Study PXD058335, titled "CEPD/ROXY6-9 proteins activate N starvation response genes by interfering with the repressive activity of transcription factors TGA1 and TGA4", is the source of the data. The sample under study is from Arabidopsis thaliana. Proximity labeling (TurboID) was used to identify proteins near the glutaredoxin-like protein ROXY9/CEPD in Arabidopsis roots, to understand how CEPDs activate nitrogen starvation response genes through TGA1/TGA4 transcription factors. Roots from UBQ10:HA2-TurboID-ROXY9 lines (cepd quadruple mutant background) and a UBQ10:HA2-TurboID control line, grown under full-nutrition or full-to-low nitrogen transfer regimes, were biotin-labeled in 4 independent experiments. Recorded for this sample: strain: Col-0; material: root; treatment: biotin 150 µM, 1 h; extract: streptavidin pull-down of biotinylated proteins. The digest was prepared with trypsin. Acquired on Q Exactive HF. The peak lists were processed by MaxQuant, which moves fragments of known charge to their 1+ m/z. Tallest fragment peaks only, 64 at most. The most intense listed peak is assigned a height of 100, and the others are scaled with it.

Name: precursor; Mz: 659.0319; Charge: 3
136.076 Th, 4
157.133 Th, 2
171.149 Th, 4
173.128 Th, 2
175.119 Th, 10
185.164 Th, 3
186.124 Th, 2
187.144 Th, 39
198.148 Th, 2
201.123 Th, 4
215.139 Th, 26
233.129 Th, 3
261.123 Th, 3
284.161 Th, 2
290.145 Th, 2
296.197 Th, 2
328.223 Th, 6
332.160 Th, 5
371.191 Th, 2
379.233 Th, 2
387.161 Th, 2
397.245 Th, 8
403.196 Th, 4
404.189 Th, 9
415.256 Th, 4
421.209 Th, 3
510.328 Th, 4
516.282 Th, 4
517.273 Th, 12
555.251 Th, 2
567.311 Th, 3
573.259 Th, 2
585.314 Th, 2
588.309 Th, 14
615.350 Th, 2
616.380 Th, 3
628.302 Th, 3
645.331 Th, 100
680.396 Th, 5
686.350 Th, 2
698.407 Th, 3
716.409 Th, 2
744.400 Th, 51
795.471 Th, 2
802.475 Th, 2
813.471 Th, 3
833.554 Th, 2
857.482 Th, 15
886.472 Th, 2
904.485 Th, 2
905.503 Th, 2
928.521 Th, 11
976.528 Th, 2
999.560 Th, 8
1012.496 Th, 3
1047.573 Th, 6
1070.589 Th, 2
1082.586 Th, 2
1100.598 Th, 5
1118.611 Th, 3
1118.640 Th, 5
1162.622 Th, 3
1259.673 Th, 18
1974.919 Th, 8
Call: TILSISTPYAALVGALNDR - confident, 99%
PTMs: none
Mass error: -2.4 ppm
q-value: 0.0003
Measured neutral mass: 1974.074 Da
Order not fixed by the main ion series: T1-I2, I5-T7
Fragment ions:
136.076 Th, 4 = imm. Y
157.133 Th, 2 = ?
171.149 Th, 4 = ?
173.128 Th, 2 = int(LS-CO)
175.119 Th, 10 = y1
185.164 Th, 3 = ?
186.124 Th, 2 = ?
187.144 Th, 39 = a2
198.148 Th, 2 = ?
201.123 Th, 4 = int(LS)
215.139 Th, 26 = b2
233.129 Th, 3 = int(PY-CO)
261.123 Th, 3 = int(PY)
284.161 Th, 2 = ?
290.145 Th, 2 = y2
296.197 Th, 2 = ?
328.223 Th, 6 = b3
332.160 Th, 5 = int(PYA)
371.191 Th, 2 = ?
379.233 Th, 2 = ?
387.161 Th, 2 = y3-NH3
397.245 Th, 8 = b4-H2O
403.196 Th, 4 = int(PYAA)
404.189 Th, 9 = y3
415.256 Th, 4 = b4
421.209 Th, 3 = ?
510.328 Th, 4 = b5-H2O
516.282 Th, 4 = int(PYAAL)
517.273 Th, 12 = y4
555.251 Th, 2 = ?
567.311 Th, 3 = ?
573.259 Th, 2 = ?
585.314 Th, 2 = ?
588.309 Th, 14 = y5
615.350 Th, 2 = int(PYAALV)
616.380 Th, 3 = ?
628.302 Th, 3 = y6-NH3
645.331 Th, 100 = y6
680.396 Th, 5 = ?
686.350 Th, 2 = ?
698.407 Th, 3 = b7-H2O
716.409 Th, 2 = ?
744.400 Th, 51 = y7
795.471 Th, 2 = ?
802.475 Th, 2 = ?
813.471 Th, 3 = b8
833.554 Th, 2 = ?
857.482 Th, 15 = y8
886.472 Th, 2 = ?
904.485 Th, 2 = ?
905.503 Th, 2 = ?
928.521 Th, 11 = y9
976.528 Th, 2 = b9
999.560 Th, 8 = y10
1012.496 Th, 3 = ?
1047.573 Th, 6 = b10
1070.589 Th, 2 = ?
1082.586 Th, 2 = ?
1100.598 Th, 5 = b11-H2O
1118.611 Th, 3 = b11
1118.640 Th, 5 = ?
1162.622 Th, 3 = y11
1259.673 Th, 18 = y12
1974.919 Th, 8 = ?